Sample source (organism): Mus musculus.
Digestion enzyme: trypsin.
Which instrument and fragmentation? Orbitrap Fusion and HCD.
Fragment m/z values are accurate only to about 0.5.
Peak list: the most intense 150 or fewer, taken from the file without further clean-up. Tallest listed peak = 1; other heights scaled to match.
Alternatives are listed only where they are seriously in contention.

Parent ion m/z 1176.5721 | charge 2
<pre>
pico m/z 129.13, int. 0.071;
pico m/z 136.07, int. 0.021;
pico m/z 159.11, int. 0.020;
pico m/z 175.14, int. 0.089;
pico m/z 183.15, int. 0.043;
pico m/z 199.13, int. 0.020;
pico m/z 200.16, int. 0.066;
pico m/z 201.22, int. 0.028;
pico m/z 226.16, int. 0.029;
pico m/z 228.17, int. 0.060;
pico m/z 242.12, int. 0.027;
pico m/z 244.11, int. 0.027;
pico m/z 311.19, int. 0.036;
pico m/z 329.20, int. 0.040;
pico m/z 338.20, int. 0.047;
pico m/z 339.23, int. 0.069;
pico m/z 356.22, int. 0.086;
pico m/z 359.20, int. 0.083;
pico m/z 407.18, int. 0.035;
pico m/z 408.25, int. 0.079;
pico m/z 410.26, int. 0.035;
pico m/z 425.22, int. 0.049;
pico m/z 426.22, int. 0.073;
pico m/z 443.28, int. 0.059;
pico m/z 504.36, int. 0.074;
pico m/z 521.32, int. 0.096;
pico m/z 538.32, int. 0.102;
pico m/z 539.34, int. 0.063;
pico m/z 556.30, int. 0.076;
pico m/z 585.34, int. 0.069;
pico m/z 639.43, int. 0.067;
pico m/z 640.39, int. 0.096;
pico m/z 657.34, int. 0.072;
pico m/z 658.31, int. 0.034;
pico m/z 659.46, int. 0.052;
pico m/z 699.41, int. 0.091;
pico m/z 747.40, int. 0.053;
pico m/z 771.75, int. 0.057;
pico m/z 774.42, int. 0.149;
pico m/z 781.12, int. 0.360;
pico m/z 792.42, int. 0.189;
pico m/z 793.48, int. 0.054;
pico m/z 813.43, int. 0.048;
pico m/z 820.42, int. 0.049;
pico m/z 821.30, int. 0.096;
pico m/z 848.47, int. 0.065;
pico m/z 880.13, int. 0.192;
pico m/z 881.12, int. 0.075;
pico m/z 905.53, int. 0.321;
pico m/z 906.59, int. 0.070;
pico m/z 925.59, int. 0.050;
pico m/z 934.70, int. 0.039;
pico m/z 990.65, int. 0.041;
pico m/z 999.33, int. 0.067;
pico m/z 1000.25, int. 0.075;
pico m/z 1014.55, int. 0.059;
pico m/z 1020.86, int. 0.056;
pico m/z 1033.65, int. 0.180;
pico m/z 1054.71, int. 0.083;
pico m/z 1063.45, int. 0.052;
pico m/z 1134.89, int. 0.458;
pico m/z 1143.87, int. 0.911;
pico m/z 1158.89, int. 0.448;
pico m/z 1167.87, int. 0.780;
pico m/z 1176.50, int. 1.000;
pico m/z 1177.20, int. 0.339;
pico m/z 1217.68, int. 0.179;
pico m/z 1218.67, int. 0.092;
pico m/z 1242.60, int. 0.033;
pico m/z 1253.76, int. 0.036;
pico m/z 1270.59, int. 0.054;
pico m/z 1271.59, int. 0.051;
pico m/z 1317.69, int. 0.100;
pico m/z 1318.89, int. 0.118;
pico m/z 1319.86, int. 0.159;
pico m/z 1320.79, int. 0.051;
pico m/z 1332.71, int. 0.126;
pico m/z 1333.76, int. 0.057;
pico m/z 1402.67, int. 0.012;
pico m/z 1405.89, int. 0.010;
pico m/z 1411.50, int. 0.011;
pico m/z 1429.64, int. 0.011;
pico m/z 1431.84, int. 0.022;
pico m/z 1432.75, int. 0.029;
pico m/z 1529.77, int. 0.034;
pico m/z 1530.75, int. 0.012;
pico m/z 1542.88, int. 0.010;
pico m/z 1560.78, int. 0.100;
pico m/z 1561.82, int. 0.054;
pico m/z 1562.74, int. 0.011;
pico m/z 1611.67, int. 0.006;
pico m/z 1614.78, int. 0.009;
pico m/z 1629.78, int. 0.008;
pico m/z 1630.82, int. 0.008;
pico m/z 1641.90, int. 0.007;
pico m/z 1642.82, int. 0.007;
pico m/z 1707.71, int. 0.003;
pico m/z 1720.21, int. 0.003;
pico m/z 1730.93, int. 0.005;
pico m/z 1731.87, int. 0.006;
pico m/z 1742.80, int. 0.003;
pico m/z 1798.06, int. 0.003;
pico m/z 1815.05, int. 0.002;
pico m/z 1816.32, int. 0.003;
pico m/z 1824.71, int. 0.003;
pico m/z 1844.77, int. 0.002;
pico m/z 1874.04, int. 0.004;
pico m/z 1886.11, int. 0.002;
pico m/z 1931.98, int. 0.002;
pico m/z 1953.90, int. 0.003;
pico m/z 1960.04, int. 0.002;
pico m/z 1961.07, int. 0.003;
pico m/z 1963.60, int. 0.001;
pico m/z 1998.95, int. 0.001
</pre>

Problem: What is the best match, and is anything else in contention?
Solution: QVQSLTC(+31.99)EVDALKGTNESLER 0.90

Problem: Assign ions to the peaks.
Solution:
mz,ion
175.14,y1+
200.16,a2+
228.17,b2+
338.20,b3-H2O+
339.23,b3-NH3+
356.22,b3+
425.22,b4-H2O+
426.22,b4-NH3+
443.28,b4+
504.36,y4+
538.32,b5-H2O+
556.30,b5+
639.43,b6-H2O+
640.39,b6-NH3+
657.34,b6+
658.31,b6+ 13C
747.40,y6+
774.42,b7-H2O+
781.12,y14++
792.42,b7+
793.48,b7+ 13C
848.47,y7+
905.53,y8+
906.59,y8+ 13C
1033.65,y9+
1167.87,precursor-H2O++
1217.68,y11+
1218.67,y11+ 13C
1319.86,b12+
1320.79,b12+ 13C
1332.71,y12+
1333.76,y12+ 13C
1431.84,y13+
1560.78,y14+
1561.82,y14+ 13C

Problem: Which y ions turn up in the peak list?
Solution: y1, y4, y6, y7, y8, y9, y11, y12, y13 and y14.

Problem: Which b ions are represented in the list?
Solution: b2, b3, b4, b5, b6, b7 and b12.

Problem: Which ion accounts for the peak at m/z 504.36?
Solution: The peak at m/z 504.36 is the ion y4+, which here means the last 4 residues (SLER), charge 1+.